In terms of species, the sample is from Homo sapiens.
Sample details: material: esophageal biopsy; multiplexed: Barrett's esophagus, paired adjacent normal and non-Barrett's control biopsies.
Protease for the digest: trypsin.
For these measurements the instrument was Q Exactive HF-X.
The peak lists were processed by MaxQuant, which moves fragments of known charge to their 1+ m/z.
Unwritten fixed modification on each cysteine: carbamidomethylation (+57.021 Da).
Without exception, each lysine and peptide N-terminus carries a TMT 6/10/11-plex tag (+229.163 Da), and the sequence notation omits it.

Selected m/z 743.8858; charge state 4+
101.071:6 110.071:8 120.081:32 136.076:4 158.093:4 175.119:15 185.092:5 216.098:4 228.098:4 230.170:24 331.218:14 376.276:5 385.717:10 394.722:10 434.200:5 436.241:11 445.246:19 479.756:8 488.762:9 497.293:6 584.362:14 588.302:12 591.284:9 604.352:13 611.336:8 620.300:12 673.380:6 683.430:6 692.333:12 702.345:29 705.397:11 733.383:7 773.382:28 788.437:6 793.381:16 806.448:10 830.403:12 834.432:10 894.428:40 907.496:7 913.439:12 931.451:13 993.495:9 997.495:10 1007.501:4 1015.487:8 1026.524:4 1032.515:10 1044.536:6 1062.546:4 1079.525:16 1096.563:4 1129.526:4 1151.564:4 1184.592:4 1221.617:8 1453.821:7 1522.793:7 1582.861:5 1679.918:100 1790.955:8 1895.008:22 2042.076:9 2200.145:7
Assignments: y13 at 1679.92 | imm. F at 120.08 | b4 at 702.35 | b5 at 773.38 | intact tag at 230.17 | y15 at 1895.01 | y1 at 175.12 | int PEK at 584.36 | b1 at 331.22 | b7 at 931.45 | b3 at 588.30 | b7-H2O at 913.44 | y6 at 620.30 | b6 at 830.40 | y9 at 997.50 | y8 at 834.43 | y16 at 2042.08 | y14-NH3 at 1790.96 | y18 at 2200.15 | y11 at 1453.82 | y7 at 733.38 | int PEKV at 683.43 | imm. Q at 101.07 | y12 at 1582.86 | y4 at 434.20 | y10 at 1096.56 | imm. Y at 136.08 | y1-NH3 at 158.09 | int SQ at 216.10
What it could be:
1. TPCNAGTFSQPEKVYTLSVSGDR | 99%
Modified residues: only the fixed ones | Formula: C123[13C]8H208N32[15N]2O42S | Mass error: +0.9 ppm | Matched intensity: 58% | Backbone bonds with an ion: 17 of 22 | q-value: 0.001 | Protein match: Mitotic checkpoint protein BUB3 (BUB3, O43684) | Protein positions: 127-149 | Protein's organism: Homo sapiens | Precursor neutral mass: 2971.514 Da | Stretches of unproven order: P2-C3, S9-Q10, S18-V19, S20-D22